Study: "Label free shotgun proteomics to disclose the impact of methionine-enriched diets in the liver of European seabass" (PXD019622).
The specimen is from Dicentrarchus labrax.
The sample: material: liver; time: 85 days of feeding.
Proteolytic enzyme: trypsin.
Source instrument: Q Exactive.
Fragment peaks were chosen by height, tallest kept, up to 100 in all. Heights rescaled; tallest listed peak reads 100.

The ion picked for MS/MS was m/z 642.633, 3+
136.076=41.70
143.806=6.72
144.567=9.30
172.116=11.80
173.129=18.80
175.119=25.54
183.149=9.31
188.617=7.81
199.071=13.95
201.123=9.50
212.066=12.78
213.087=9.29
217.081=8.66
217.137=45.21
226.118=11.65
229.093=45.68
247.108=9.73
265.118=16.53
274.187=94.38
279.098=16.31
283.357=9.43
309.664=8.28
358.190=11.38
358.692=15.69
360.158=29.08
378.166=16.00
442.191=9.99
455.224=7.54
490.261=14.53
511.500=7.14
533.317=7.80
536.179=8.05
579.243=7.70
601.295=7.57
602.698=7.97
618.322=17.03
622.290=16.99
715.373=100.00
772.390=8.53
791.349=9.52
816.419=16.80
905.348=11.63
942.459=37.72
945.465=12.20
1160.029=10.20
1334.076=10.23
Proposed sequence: MLDYVQGSSETPQTDVR [firm, 99%]
Cleavages seen: 9 of 16; Source protein: Neutral alpha-glucosidase AB (ganabb, A0A8P4GE01); Protein positions: 353-369; Organism: Dicentrarchus labrax; Neutral mass: 1924.877 Da
Annotation:
m/z 715.373: y6
m/z 274.187: y2
m/z 217.137: a2
m/z 136.076: Y immonium
m/z 360.158: b3
m/z 175.119: y1
m/z 618.322: y5
m/z 622.290: b5
m/z 816.419: y7
m/z 279.098: internal DY
m/z 378.166: internal DYV
m/z 490.261: y4
m/z 199.071: internal SE-H2O
m/z 945.465: y8
m/z 226.118: internal PQ
m/z 358.190: y6++
m/z 442.191: internal PQTD
m/z 217.081: internal SE
m/z 309.664: y5++
m/z 601.295: y5-NH3